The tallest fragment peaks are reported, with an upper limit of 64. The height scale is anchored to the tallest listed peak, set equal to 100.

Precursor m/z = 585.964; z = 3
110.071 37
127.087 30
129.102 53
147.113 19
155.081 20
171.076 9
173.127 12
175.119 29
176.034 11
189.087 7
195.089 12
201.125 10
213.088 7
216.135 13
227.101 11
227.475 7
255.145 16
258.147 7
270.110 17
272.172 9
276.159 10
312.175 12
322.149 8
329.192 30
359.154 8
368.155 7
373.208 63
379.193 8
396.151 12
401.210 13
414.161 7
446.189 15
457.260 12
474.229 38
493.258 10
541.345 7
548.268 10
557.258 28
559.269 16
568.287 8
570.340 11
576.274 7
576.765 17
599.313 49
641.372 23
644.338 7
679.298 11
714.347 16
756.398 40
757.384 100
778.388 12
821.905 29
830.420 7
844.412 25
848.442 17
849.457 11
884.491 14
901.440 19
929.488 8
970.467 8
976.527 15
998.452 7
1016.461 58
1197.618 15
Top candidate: ISKDDPSEKDALQPGR
Certainty: 98%
Molecular formula: C73H122N22O28
Calculated monoisotopic mass: 1754.8799 Da
Matched intensity: 31%
Bond coverage: 9 of 15
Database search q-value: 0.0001
Neutral mass: 1754.870 Da
Order not fixed by the main ion series: K3-D5, P6-E8, L12-Q13, P14-G15
Fragment ions: a2+ = 173.127, y1+ = 175.119, b2+ = 201.125, y3+ = 329.192, int KDD = 359.154, int SKDD = 446.189, y15+++ = 548.268, int PSEKD = 557.258, b5+ = 559.269, y5+ = 570.340, y11++ = 599.313, y6+ = 641.372, b13++ = 714.347, y7+ = 756.398, y14++ = 778.388, y15++ = 821.905, y8+ = 884.491, y11+ = 1197.618

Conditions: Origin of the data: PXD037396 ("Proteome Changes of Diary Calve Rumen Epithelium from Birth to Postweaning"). The material is from Bos taurus. Sample conditions: strain: Holstein; material: rumen epithelium. Proteolysis was carried out with trypsin. Instrument and fragmentation method: Q Exactive HF, HCD.